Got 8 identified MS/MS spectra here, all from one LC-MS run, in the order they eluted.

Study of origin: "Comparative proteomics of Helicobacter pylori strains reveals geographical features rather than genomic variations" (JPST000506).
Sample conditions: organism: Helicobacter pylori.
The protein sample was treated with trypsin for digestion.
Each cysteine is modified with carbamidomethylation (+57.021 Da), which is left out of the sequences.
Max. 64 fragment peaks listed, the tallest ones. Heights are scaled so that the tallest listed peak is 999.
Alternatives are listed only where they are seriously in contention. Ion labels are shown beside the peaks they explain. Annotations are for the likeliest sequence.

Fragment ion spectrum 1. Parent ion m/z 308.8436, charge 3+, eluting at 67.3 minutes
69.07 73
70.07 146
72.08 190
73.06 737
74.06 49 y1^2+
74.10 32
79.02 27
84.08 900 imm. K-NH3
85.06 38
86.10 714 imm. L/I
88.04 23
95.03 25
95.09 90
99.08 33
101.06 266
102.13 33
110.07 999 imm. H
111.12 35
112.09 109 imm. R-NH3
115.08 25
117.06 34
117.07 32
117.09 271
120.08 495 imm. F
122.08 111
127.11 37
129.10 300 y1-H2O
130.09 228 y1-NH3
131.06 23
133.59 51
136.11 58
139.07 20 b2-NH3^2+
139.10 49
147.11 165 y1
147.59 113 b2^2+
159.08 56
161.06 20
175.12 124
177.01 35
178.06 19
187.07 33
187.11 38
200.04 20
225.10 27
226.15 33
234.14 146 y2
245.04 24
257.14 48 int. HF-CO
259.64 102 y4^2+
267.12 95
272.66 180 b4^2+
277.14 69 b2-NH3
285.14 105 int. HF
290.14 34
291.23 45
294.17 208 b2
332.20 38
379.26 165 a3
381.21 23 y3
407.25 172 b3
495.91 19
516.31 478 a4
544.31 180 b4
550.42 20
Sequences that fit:
1. RHLHFSK [0.95]
PTMs: none

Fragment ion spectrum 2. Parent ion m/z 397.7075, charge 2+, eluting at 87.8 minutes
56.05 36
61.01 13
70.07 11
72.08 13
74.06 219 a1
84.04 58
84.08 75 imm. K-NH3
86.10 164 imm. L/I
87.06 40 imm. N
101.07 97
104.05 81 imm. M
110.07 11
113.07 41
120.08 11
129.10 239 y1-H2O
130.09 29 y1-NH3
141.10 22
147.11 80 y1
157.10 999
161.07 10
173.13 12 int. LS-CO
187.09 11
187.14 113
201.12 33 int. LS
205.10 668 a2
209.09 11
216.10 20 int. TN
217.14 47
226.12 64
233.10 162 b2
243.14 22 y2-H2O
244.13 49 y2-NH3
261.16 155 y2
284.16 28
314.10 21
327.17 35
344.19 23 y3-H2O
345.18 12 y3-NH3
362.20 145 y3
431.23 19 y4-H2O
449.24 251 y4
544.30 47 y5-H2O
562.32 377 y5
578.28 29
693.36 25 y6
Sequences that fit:
1. TMLSTNK [0.99]
PTMs: none

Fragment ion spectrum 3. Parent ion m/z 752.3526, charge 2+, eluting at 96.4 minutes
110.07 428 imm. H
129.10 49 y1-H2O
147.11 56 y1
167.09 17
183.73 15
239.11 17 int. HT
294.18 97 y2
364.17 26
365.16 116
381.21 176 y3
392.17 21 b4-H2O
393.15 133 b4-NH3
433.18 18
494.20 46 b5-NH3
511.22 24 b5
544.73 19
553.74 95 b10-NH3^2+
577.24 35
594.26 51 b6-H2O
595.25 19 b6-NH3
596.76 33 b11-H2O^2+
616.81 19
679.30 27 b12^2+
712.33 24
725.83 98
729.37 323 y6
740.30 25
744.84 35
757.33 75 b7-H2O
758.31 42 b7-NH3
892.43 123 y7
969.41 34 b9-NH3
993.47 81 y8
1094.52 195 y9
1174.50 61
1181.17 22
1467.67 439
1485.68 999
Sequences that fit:
1. QSGHTTYPNHSFK [0.99]
PTMs: none

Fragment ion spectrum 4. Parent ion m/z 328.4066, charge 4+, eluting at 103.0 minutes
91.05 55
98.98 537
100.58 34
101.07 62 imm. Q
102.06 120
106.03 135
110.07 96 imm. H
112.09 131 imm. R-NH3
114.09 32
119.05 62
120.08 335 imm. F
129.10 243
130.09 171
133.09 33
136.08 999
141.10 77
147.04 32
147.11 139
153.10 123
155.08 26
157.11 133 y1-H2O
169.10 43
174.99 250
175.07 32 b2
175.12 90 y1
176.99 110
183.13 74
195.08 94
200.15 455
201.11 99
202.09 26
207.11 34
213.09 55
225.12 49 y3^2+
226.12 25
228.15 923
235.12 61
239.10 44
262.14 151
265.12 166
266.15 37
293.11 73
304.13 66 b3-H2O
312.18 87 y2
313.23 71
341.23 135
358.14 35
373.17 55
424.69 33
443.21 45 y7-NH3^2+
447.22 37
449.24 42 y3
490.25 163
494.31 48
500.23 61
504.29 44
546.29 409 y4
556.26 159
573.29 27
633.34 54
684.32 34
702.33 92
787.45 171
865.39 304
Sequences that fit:
1. SSFSQPMPHHR [0.90]
PTMs: none; From protein: Uncharacterized aminotransferase jhp_0673 (jhp_0673, Q9ZLA7); Protein's organism: Helicobacter pylori

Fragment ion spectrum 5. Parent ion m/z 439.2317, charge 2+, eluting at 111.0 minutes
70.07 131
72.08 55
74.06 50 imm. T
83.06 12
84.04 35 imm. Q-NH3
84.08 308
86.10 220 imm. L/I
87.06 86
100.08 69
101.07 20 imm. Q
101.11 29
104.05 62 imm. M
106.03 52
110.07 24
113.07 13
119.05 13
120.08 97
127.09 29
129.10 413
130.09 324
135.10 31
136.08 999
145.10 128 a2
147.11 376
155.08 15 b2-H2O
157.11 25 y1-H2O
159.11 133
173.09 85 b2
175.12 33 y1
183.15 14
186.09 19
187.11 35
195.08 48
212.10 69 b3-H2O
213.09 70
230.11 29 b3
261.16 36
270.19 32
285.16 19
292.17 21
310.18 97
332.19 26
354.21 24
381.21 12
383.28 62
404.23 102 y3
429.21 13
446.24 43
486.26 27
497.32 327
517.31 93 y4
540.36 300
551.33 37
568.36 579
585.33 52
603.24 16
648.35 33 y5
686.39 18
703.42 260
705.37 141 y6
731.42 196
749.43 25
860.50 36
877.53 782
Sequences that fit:
1. ATGMLTQR [0.90]
PTMs: none; From protein: CagA (cagA, Q763Z9); Protein's organism: Helicobacter pylori
Probably co-isolated: RLINAYK [z=2] - y1 147.11, b2 270.19, y2 310.18, y3 381.21, b3 383.28, b4 497.32, b5 568.36, b6 731.42

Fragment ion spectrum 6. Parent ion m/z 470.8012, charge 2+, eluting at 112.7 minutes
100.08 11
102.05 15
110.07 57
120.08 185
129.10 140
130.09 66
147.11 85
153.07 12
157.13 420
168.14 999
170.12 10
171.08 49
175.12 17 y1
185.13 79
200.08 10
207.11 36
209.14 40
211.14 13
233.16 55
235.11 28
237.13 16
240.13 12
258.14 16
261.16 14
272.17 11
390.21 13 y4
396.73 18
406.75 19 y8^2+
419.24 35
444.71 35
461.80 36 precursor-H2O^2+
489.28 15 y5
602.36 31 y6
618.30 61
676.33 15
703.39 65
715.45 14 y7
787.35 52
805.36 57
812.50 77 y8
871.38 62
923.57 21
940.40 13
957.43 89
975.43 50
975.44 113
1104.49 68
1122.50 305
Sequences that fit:
1. KPLLVGASR [0.90]
PTMs: none; From protein: Bifunctional dihydropteroate synthase/dihydropteroate reductase (folP, O25830); Protein's organism: Helicobacter pylori

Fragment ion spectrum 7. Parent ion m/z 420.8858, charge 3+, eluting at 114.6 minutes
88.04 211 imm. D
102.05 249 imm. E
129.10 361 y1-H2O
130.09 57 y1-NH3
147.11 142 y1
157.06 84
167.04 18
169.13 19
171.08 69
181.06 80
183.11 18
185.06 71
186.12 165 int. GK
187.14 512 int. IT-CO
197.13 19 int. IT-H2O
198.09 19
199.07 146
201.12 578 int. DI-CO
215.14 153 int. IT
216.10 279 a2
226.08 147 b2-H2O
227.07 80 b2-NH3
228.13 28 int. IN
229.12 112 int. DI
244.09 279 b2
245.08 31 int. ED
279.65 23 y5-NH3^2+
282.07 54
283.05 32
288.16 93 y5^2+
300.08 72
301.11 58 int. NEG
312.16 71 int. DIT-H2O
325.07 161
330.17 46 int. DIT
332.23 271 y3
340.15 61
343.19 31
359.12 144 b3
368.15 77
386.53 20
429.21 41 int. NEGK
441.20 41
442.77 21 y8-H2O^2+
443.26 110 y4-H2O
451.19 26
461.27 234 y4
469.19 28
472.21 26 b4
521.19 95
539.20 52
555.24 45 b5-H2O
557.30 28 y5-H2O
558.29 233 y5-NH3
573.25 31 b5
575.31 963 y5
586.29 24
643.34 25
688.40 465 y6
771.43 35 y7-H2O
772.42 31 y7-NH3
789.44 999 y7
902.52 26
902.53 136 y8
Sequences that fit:
1. NEDITINEGKK [0.99]
PTMs: none; From protein: Urease subunit alpha (ureA, P14916); Protein's organism: Helicobacter pylori

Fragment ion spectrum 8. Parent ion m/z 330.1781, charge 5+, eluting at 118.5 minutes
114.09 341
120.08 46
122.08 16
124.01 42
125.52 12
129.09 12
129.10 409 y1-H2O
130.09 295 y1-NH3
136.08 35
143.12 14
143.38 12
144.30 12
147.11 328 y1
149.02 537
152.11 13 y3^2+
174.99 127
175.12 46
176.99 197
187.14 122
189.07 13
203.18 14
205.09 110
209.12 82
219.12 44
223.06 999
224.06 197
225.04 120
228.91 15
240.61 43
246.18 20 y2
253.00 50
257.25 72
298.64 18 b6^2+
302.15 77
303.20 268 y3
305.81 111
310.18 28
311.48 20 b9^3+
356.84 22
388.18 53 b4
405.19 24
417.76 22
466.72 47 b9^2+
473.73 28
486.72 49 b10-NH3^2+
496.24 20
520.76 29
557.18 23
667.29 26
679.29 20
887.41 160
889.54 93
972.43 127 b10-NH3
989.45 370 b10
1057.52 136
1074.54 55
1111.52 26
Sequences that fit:
1. KGSDHAAQHGIELGVK [0.85]
PTMs: none